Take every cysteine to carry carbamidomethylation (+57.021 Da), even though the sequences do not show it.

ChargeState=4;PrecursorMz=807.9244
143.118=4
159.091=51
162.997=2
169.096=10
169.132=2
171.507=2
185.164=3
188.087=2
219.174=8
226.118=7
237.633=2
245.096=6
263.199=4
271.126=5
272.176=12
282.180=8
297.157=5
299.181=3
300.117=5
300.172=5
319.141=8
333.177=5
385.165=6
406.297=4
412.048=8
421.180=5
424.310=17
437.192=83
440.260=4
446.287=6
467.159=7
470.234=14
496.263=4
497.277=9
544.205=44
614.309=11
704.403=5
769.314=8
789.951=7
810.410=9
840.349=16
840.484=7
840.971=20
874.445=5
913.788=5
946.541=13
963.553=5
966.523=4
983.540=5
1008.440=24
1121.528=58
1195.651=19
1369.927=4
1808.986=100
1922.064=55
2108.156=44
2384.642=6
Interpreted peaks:
m/z 333.177: y3 +EGK
m/z 470.234: y4 +H
m/z 946.541: y8
m/z 789.951: y14^2+
m/z 840.484: y15^2+ +T
m/z 1808.986: y16 +E
m/z 1922.064: y17 +I
m/z 2108.156: y18 +W
m/z 300.117: b3 +PSD
m/z 544.205: b5 +PM(ox)
m/z 769.314: b7 +PQ
m/z 840.349: b8 +A
m/z 1008.440: b10 +PA
m/z 1121.528: b11 +L
m/z 169.096: int(AP)
m/z 226.118: int(PQ)
m/z 245.096: int(PM(ox))
m/z 272.176: int(LW-CO)
m/z 282.180: int(PAL)
m/z 297.157: int(PQA)
m/z 300.172: int(LW)
m/z 159.091: W immonium
Peptide candidates:
* PSDPM(ox)PQAPALWIETTAYALLHLLLHEGK (confidence 0.60)
* PSDP(ox)MPQAPALWIETTAYALLHLLLHEGK (confidence 0.30)
The peaks do not settle the modification site.
Observed mass: 3227.668 Da

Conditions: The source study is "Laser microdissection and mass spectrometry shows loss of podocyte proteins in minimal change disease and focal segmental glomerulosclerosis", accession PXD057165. This one is from Homo sapiens. The digesting enzyme was trypsin. The mass spectrometer was Q Exactive.